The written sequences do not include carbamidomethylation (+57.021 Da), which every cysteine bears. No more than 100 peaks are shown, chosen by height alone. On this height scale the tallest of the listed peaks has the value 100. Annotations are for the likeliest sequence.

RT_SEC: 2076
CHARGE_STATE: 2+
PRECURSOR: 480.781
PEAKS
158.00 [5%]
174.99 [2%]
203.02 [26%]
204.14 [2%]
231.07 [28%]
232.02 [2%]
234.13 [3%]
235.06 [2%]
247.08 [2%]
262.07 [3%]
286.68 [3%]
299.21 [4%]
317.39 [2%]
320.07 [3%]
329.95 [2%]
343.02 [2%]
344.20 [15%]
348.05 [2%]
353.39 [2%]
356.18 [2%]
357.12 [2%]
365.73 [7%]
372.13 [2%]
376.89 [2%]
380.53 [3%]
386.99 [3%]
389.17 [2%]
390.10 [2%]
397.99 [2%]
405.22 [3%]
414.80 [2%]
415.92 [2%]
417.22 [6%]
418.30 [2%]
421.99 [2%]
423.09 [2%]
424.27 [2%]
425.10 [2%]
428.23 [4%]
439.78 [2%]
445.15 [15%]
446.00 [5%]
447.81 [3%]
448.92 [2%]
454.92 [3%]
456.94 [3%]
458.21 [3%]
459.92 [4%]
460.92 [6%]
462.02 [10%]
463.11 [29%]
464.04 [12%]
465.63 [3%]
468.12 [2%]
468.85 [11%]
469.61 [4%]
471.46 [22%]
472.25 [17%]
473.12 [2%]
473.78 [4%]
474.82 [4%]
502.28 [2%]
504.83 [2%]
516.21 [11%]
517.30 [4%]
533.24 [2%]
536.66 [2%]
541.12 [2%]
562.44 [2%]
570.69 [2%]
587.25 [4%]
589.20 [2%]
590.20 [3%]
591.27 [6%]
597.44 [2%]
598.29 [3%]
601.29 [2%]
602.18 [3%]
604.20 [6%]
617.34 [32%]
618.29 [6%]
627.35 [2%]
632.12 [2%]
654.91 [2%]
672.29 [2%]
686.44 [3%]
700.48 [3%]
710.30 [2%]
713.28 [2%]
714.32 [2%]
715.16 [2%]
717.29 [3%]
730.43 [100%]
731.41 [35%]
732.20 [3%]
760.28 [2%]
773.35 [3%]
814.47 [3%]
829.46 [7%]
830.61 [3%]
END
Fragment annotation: 730.43: y_8, 731.41: y_8 isotope, 617.34: y_7, 231.07: b_2, 203.02: a_2, 344.20: b_3, 445.15: b_4 or y_5, 516.21: b_5 or y_6, 829.46: y_9, 417.22: a_4, 618.29: y_7 isotope, 587.25: b_6, 814.47: b_9, 830.61: y_9 isotope, 356.18: y_4-H2O
Peptide: MVITAAGAVK (prob. 99%)
Bond coverage: 5 of 9
Measured neutral mass: 959.547 Da
Order taken from the database: T4-A6, G7-V9

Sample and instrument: The peptides result from digestion with trypsin. Method used for fragmentation: CID. Fragment m/z values are accurate only to about 0.5.